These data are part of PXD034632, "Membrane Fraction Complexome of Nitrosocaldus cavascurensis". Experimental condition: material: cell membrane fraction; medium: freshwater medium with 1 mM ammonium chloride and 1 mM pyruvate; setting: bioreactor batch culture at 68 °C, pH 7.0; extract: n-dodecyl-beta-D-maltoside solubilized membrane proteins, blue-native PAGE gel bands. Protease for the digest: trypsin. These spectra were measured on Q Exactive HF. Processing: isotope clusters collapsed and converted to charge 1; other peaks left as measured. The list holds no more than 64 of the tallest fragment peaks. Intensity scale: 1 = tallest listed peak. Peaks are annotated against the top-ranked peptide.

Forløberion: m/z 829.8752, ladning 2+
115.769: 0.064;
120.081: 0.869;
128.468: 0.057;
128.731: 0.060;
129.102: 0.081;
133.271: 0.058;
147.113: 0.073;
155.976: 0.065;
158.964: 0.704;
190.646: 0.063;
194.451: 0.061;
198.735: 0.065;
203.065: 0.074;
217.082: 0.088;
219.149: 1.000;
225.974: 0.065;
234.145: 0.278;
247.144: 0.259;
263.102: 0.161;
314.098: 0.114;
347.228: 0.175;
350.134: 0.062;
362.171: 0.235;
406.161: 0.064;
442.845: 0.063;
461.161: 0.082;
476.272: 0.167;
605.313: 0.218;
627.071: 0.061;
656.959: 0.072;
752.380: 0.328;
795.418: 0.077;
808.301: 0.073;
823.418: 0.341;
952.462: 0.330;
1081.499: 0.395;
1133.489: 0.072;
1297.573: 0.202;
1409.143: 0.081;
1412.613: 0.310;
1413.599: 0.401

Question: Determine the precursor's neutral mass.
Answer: 1657.736 Da, the result of (m/z minus 1.00728) times 2.

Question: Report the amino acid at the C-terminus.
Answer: That is lysine (K).

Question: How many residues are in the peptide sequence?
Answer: It has 14 residues.

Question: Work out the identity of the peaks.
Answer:
- y1 +K, 147.11
- y2 +S, 234.15
- y3 +I, 347.23
- y4 +E, 476.27
- y5 +E, 605.31
- y6 +F, 752.38
- y7 +A, 823.42
- y8 +E, 952.46
- y9 +E, 1081.50
- y11 +SE, 1297.57
- y12 +D, 1412.61
- b2 +VF, 247.14
- b3 +D, 362.17
- y1-H2O, 129.10
- a2, 219.15
- int DS, 203.07
- int SE, 217.08
- int FD, 263.10
- int FDS, 350.13
- int FEE, 406.16
- F immonium, 120.08

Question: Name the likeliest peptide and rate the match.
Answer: VFDSEEEAFEEISK, near certain

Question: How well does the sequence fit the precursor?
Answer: Compared with the calculated m/z (829.8752), the error amounts to 0.0 ppm.

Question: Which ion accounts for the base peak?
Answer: m/z 219.149 = a2; the first 2 residues (VF), charge 1+, minus CO.

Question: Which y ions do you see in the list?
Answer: y1, y2, y3, y4, y5, y6, y7, y8, y9, y11 and y12.